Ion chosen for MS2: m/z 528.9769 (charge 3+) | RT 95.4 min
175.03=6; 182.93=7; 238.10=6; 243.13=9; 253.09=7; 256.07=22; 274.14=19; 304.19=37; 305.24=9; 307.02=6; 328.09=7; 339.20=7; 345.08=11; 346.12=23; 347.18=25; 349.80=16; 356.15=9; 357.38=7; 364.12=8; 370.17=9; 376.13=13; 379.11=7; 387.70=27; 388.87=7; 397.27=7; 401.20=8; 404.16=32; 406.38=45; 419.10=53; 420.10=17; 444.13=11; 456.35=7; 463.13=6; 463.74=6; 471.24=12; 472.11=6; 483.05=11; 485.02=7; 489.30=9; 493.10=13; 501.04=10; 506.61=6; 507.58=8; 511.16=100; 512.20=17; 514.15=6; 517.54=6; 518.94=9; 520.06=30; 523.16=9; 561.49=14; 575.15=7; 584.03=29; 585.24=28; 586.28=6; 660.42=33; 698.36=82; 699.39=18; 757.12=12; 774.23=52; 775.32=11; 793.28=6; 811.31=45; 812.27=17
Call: (+229.16)-LLELLNQLDER (0.99)
Mods: a TMT 6/10/11-plex tag on the N-terminus
Calculated mass: 1583.9086 Da
Intensity explained: 46%
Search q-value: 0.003
Cleavage: one end was not made by the enzyme
Annotation:
175.03=6 (y1); 182.93=7 (n/a); 238.10=6 (n/a); 243.13=9 (n/a); 253.09=7 (n/a); 256.07=22 (n/a); 274.14=19 (n/a); 304.19=37 (y2); 305.24=9 (n/a); 307.02=6 (n/a); 328.09=7 (n/a); 339.20=7 (n/a); 345.08=11 (n/a); 346.12=23 (n/a); 347.18=25 (n/a); 349.80=16 (n/a); 356.15=9 (n/a); 357.38=7 (n/a); 364.12=8 (n/a); 370.17=9 (n/a); 376.13=13 (n/a); 379.11=7 (n/a); 387.70=27 (y6++); 388.87=7 (n/a); 397.27=7 (b5-H2O++); 401.20=8 (n/a); 404.16=32 (n/a); 406.38=45 (b5++); 419.10=53 (y3); 420.10=17 (y3 isotope); 444.13=11 (y7++); 456.35=7 (b2); 463.13=6 (b6++); 463.74=6 (n/a); 471.24=12 (n/a); 472.11=6 (n/a); 483.05=11 (n/a); 485.02=7 (n/a); 489.30=9 (n/a); 493.10=13 (n/a); 501.04=10 (n/a); 506.61=6 (n/a); 507.58=8 (n/a); 511.16=100 (n/a); 512.20=17 (n/a); 514.15=6 (y4-H2O); 517.54=6 (n/a); 518.94=9 (n/a); 520.06=30 (n/a); 523.16=9 (parent-H2O+++); 561.49=14 (n/a); 575.15=7 (n/a); 584.03=29 (b8++); 585.24=28 (n/a); 586.28=6 (n/a); 660.42=33 (y5); 698.36=82 (b4); 699.39=18 (b4 isotope); 757.12=12 (n/a); 774.23=52 (y6); 775.32=11 (y6 isotope); 793.28=6 (n/a); 811.31=45 (b5); 812.27=17 (b5 isotope)

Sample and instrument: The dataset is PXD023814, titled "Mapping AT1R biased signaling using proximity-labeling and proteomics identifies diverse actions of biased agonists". organism=Homo sapiens. Conditions of this sample: material: cells (streptavidin-enriched proximity-labeled proteins); genotype: doxycycline-inducible AT1R-APEX overexpression; extract: biotin-streptavidin enrichment; method: TMT multiplexed labeling, Orbitrap. The protein sample was treated with trypsin for digestion. How were the ions fragmented? By CID. Fragments were measured at unit resolution, so match them within 0.5 m/z.